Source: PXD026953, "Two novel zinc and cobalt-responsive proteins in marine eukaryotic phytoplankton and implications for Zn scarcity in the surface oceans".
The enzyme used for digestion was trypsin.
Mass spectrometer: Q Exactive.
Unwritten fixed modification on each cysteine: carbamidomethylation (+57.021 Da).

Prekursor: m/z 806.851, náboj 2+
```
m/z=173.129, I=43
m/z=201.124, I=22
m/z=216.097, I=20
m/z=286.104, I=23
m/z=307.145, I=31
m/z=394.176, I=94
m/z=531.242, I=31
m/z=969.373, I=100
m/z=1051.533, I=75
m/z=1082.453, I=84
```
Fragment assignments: {"y2": 307.145, "y3": 394.176, "y8": 969.373, "y9": 1082.453, "b5": 531.242, "b3-H2O": 286.104}
Call: SSENLIDSNCVSCK - probable
Mods: only the fixed ones | Chemical formula: C62H105N19O27S2 | Bond coverage: 4 of 13 | Order not fixed by the main ion series: S1-L5, D7-V11, C13-K14